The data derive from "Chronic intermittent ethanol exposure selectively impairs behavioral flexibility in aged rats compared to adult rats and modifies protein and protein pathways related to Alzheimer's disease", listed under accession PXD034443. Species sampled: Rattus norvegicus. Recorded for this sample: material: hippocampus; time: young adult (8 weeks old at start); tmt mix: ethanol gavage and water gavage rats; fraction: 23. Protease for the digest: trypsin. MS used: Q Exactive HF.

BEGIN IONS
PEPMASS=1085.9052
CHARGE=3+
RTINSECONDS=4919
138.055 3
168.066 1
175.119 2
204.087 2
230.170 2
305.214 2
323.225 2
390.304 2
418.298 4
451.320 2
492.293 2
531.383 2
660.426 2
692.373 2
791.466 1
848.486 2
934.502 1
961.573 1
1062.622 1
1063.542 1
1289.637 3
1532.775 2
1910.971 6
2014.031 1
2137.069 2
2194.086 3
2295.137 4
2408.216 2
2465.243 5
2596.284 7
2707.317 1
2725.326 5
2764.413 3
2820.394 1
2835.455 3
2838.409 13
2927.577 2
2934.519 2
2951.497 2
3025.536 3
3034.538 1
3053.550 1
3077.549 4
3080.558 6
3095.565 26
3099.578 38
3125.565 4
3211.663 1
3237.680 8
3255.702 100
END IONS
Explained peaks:
| m/z | ion |
|---|---|
| 175.119 | y1 |
| 305.214 | cleaved tag |
| 390.304 | a1 |
| 418.298 | b1 |
| 492.293 | y4 |
| 531.383 | b2 |
| 660.426 | b3 |
| 692.373 | y6 |
| 791.466 | b4 |
| 848.486 | b5 |
| 934.502 | y8 |
| 961.573 | b6 |
| 1062.622 | b7 |
| 1063.542 | y9 |
| 1289.637 | y11 |
| 1532.775 | y13 |
| 1910.971 | y17 |
| 2137.069 | y19 |
| 2194.086 | y20 |
| 2295.137 | y21 |
| 2408.216 | y22 |
| 2465.243 | y23 |
| 2596.284 | y24 |
| 2707.317 | y25-H2O |
| 2725.326 | y25 |
| 2764.413 | b23 |
| 2820.394 | y26-H2O |
| 2835.455 | b24 |
| 2838.409 | y26 |
| 2934.519 | b25 |
| 3255.702 | parent |
Candidate: (tmtpro)-ILEMGITGPEGHALSRPEELEAEAVFR
Probability: 99%
Next best: none in contention
Modified residues: a TMTpro tag on the N-terminus
Monoisotopic mass: 3254.6930 Da
Matched intensity: 63%
Bonds covered: 18 of 26
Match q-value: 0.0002
From protein: Dihydropyrimidinase-related protein 1 (Crmp1, Q62950)
Taxon: Rattus norvegicus
Observed mass: 3254.694 Da